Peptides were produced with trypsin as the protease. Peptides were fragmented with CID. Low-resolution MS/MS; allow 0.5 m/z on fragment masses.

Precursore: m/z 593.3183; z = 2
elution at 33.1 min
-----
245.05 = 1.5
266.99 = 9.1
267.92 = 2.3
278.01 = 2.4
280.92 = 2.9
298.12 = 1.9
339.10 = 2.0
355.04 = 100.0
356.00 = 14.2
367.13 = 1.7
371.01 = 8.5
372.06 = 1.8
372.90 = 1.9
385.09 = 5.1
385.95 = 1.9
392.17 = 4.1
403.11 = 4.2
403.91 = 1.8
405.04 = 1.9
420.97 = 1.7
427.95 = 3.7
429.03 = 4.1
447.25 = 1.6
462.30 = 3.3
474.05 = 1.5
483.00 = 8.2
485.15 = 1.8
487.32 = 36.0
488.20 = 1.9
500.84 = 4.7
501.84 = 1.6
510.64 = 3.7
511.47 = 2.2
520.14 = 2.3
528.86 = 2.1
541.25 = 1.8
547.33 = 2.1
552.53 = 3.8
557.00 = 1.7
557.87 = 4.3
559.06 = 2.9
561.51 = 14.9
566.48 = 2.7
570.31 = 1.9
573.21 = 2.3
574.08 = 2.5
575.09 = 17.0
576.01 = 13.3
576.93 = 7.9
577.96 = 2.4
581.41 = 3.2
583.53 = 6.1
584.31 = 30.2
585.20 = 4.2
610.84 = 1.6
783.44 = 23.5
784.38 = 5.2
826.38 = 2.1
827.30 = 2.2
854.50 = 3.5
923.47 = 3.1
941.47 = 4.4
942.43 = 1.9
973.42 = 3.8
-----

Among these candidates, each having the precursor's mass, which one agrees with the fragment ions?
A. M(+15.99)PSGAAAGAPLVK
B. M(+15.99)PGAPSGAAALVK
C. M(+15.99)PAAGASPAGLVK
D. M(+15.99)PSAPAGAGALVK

Candidate D: M(+15.99)PSAPAGAGALVK.

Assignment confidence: very strong
Marked peaks:
ion	m/z
y_5+	487.32
y_9+	783.44
y_9++	392.17
y_10+	854.50
y_11+	941.47
b_4+	403.11
b_10+	827.30
y_11-H2O+	923.47
b_4-H2O+	385.09
p-H2O++	584.31
y_5+ isotope	488.20
y_9+ isotope	784.38
y_11+ isotope	942.43